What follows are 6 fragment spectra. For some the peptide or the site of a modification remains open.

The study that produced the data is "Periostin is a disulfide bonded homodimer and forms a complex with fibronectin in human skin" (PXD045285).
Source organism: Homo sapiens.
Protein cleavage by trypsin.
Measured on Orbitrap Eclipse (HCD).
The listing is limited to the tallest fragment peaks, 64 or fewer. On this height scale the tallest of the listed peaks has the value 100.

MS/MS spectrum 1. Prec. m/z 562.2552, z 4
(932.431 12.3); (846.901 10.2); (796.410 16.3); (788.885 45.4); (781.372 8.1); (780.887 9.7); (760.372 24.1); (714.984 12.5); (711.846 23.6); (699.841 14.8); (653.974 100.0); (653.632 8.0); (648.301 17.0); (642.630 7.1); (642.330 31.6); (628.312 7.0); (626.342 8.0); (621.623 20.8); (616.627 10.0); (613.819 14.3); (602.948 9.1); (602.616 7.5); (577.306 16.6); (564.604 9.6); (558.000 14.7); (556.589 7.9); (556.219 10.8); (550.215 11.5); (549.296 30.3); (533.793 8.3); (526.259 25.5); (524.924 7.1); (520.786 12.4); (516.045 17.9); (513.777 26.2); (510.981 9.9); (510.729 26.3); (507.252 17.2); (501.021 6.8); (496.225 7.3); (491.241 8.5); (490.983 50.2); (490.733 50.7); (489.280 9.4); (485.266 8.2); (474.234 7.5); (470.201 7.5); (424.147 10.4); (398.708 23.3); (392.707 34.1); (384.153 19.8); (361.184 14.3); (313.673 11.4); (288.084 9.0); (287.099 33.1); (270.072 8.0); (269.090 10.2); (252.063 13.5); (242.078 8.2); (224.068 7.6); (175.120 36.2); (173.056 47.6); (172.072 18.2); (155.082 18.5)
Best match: DGNPGNDGPP[+15.9949]GRDGQP[+15.9949]GHKGER, 0.70; anything else, 0.30
Marked peaks: 175.120 (y1 +R), 361.184 (y3 +GE), 489.280 (y4 +K), 626.342 (y5 +H), 313.673 (y5^2+), 796.410 (y7 +P[+15.9949]G), 398.708 (y7^2+), 711.846 (y13^2+), 760.372 (y14^2+ +P), 507.252 (y14^3+), 788.885 (y15^2+ +G), 526.259 (y15^3+), 564.604 (y16^3+ +D), 602.616 (y17^3+ +N), 621.623 (y18^3+ +G), 653.974 (y19^3+ +P), 490.733 (y19^4+), 173.056 (b2 +DG), 287.099 (b3 +N), 384.153 (b4 +P), 269.090 (b3-18), 270.072 (b3-17), 424.147 (b5-17), 558.000 (prec-17^4+), 155.082 (int(PG)), 172.072 (int(GN)), 490.983 (y19^4+ isotope), 602.948 (y17^3+ isotope)

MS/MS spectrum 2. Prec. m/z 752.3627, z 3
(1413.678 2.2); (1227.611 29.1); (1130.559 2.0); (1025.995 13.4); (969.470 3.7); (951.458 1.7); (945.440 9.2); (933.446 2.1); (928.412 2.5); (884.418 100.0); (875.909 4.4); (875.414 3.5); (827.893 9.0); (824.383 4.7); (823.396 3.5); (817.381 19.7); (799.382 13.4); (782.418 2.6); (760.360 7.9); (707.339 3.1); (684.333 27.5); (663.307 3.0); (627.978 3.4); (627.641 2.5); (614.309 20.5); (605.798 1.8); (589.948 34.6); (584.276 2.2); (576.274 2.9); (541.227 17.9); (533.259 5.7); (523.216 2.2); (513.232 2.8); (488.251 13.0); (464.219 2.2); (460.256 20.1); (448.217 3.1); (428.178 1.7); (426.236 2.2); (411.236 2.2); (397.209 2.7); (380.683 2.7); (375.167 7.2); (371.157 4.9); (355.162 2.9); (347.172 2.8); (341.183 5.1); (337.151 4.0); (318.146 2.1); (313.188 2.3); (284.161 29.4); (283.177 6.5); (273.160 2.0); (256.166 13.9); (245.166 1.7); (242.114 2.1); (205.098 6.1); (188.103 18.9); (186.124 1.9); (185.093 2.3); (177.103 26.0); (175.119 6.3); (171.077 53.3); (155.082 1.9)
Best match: GFP[+15.9949]GLP[+15.9949]GPSGEPGKQGPSGASGER, 0.90
Marked peaks: 175.119 (y1 +R), 448.217 (y4 +SGE), 576.274 (y6 +GA), 663.307 (y7 +S), 760.360 (y8 +P), 380.683 (y8^2+), 817.381 (y9 +G), 945.440 (y10 +Q), 1130.559 (y12 +GK), 1227.611 (y13 +P), 614.309 (y13^2+), 1413.678 (y15 +GE), 707.339 (y15^2+), 799.382 (y17^2+ +PS), 827.893 (y18^2+ +G), 884.418 (y19^2+ +P[+15.9949]), 969.470 (y21^2+ +GL), 1025.995 (y22^2+ +P[+15.9949]), 684.333 (y22^3+), 205.098 (b2 +GF), 318.146 (b3 +P[+15.9949]), 375.167 (b4 +G), 488.251 (b5 +L), 928.412 (y10-17), 464.219 (y10-18^2+), 605.798 (y13-17^2+), 875.414 (y19-18^2+), 875.909 (y19-17^2+), 177.103 (a2), 347.172 (a4), 460.256 (a5), 155.082 (int(GP)), 171.077 (int(P[+15.9949]G)), 185.093 (int(PS)), 186.124 (int(GK)), 242.114 (int(GPS)), 283.177 (int(PGK)), 284.161 (int(P[+15.9949]GL)), 341.183 (int(GLP[+15.9949]G)), 355.162 (int(P[+15.9949]GPS)), 371.157 (int(PSGE)), 397.209 (int(P[+15.9949]GLP[+15.9949])), 411.236 (int(PGKQ)), 541.227 (int(P[+15.9949]GPSGE))

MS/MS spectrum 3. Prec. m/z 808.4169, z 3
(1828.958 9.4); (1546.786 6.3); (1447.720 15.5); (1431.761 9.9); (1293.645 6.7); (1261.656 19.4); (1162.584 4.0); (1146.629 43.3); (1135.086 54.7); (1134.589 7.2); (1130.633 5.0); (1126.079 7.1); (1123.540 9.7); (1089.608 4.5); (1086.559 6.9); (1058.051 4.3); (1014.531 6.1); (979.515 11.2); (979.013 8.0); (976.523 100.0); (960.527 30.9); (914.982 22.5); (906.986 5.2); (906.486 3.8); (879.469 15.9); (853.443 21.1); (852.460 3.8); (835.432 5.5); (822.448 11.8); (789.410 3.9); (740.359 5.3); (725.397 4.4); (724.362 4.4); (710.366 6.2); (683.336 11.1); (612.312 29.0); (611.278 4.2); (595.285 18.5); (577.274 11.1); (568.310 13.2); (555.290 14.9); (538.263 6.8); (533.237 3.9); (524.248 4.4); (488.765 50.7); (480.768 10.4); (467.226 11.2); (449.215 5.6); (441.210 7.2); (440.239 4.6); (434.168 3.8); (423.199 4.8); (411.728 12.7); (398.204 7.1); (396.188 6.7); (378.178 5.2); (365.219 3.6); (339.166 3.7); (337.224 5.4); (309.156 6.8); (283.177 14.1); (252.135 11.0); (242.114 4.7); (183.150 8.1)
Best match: no confident match

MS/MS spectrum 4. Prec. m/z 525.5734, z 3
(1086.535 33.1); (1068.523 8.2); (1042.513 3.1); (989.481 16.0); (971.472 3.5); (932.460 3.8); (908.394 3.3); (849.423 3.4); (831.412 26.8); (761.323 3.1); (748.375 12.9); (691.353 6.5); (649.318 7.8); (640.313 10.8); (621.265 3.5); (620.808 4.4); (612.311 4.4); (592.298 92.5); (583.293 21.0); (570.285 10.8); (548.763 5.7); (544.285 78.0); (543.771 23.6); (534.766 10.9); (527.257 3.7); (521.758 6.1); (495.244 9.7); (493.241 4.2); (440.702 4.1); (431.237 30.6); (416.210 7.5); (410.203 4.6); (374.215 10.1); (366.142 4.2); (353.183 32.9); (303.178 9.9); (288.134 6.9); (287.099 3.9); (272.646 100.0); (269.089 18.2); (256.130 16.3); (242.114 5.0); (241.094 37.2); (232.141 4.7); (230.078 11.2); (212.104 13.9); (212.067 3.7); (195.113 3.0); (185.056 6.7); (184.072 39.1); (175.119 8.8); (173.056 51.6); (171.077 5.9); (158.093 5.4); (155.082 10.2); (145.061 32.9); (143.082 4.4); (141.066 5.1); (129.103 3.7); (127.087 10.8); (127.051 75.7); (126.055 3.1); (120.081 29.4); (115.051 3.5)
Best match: [+57.0215]-GDGGPPGMTGFP[+15.9949]GAAGR, 0.40; anything else, 0.60
Marked peaks: 175.119 (y1 +R), 232.141 (y2 +G), 303.178 (y3 +A), 374.215 (y4 +A), 431.237 (y5 +G), 544.285 (y6 +P[+15.9949]), 272.646 (y6^2+), 691.353 (y7 +F), 748.375 (y8 +G), 849.423 (y9 +T), 115.051 (b1 +[+57.0215]-G), 230.078 (b2 +D), 287.099 (b3 +G), 158.093 (y1-17), 527.257 (y6-17), 831.412 (y9-18), 416.210 (y9-18^2+), 212.067 (b2-18), 269.089 (b3-18), 212.104 (int(GGP)), 242.114 (int(P[+15.9949]GA)), 120.081 (imm F)

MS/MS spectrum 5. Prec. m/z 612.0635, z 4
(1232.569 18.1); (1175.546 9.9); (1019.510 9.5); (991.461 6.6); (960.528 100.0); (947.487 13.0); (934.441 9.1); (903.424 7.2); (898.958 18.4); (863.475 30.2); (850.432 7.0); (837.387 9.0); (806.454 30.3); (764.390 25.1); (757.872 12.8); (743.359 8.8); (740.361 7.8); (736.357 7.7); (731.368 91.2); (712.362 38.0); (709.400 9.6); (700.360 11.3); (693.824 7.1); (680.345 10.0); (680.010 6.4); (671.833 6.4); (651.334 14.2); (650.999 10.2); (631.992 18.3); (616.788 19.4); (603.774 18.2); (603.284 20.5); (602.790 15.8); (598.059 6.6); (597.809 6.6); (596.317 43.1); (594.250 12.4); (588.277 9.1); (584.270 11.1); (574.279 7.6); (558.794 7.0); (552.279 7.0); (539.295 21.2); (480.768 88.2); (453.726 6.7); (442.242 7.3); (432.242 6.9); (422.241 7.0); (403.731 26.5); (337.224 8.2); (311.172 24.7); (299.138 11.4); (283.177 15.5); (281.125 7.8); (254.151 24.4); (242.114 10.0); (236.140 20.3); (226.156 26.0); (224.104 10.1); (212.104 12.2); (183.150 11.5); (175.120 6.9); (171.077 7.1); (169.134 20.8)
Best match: GPVGPSGPPGKDGTSGHPGPIGPP[+15.9949]GPR, 0.70; anything else, 0.30
Marked peaks: 175.120 (y1 +R), 442.242 (y4 +P[+15.9949]GP), 539.295 (y5 +P), 596.317 (y6 +G), 709.400 (y7 +I), 806.454 (y8 +P), 403.731 (y8^2+), 863.475 (y9 +G), 432.242 (y9^2+), 960.528 (y10 +P), 480.768 (y10^2+), 700.360 (y15^2+), 757.872 (y16^2+ +D), 850.432 (y18^2+ +GK), 898.958 (y19^2+ +P), 947.487 (y20^2+ +P), 631.992 (y20^3+), 650.999 (y21^3+ +G), 1019.510 (y22^2+ +S), 680.010 (y22^3+), 712.362 (y23^3+ +P), 731.368 (y24^3+ +G), 764.390 (y25^3+ +V), 597.809 (y26^4+ +P), 254.151 (b3 +GPV), 311.172 (b4 +G), 552.279 (b7 +PSG), 743.359 (b17^2+), 236.140 (b3-18), 226.156 (a3), 283.177 (a4), 171.077 (int(P[+15.9949]G)), 224.104 (int(GPS-18)), 242.114 (int(GPS)), 299.138 (int(GPSG)), 422.241 (int(PGPIG)), 598.059 (y26^4+ isotope), 651.334 (y21^3+ isotope), 680.345 (y22^3+ isotope)

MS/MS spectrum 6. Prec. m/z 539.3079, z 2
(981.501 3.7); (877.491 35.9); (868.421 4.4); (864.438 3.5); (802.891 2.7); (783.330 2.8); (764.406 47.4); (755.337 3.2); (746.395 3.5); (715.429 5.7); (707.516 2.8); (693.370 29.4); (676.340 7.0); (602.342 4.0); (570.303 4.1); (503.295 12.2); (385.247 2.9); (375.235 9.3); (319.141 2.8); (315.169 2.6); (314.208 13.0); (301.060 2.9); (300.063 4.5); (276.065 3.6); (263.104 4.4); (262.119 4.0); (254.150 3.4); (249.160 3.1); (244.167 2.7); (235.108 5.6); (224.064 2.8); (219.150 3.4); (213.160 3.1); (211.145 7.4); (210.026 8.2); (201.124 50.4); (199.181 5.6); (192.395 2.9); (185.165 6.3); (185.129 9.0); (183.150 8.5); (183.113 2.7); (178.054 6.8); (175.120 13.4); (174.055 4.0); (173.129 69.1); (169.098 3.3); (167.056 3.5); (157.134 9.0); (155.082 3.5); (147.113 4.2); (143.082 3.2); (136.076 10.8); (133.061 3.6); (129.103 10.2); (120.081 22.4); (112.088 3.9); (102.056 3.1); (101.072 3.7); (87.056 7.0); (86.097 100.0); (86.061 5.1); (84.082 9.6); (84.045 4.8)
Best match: SLLAW[+3.9949]QSLR, 0.90
Marked peaks: 175.120 (y1 +R), 375.235 (y3 +SL), 503.295 (y4 +Q), 693.370 (y5 +W[+3.9949]), 764.406 (y6 +A), 877.491 (y7 +L), 201.124 (b2 +SL), 314.208 (b3 +L), 385.247 (b4 +A), 676.340 (y5-17), 746.395 (y6-18), 183.113 (b2-18), 173.129 (a2), 157.134 (int(LA-28)), 185.129 (int(LA)), 262.119 (int(AW[+3.9949])), 319.141 (int(W[+3.9949]Q)), 84.045 (imm Q-17), 86.097 (imm L/I), 101.072 (imm Q), 112.088 (imm R-17)